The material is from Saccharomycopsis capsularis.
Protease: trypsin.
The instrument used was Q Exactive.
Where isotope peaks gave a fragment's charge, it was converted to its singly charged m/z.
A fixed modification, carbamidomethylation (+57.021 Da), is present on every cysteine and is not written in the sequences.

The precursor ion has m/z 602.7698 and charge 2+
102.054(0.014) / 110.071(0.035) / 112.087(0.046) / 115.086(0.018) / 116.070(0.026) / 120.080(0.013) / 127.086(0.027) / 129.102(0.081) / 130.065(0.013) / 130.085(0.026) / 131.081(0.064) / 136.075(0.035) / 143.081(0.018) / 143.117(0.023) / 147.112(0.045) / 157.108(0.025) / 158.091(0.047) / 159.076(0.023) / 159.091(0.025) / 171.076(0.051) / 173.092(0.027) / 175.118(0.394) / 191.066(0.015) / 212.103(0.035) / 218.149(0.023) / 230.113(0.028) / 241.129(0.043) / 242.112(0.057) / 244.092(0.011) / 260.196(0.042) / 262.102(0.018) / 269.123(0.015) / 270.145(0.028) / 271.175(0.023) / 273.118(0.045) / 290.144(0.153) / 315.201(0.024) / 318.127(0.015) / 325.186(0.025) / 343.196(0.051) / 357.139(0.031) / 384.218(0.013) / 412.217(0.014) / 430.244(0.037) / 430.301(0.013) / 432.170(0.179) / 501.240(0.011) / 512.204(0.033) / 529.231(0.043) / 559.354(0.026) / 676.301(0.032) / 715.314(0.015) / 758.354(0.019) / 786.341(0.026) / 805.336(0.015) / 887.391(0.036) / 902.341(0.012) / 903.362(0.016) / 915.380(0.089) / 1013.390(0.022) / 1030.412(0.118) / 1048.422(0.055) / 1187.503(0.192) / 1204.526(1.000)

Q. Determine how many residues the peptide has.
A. A total of 9 residues.

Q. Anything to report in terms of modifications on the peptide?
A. No.

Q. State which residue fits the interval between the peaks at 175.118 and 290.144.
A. They sit 115.026 apart, and that matches aspartate (D) (residue mass 115.027).

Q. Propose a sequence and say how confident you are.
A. RENEWAEDR
How sure: 99%

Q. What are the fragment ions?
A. y1 (175.118) | y2 (290.144) | y5 (676.301) | y6 (805.336) | y8 (1048.422) | b4 (529.231) | b5 (715.314) | b6 (786.341) | b7 (915.380) | b8 (1030.412) | y1-H2O (157.108) | y1-NH3 (158.091) | y2-NH3 (273.118) | y7-NH3 (902.341) | b2-NH3 (269.123) | b4-NH3 (512.204) | b8-NH3 (1013.390) | a4 (501.240) | a6 (758.354) | a7 (887.391) | precursor (1204.526) | E immonium (102.054) | R-NH3 immonium (112.087) | W immonium (159.091)

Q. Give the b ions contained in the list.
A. b4, b5, b6, b7 and b8.

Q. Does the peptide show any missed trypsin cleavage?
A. 1, after R1.

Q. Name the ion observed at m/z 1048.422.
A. m/z 1048.422 is y8: the last 8 residues (ENEWAEDR), charge 1+.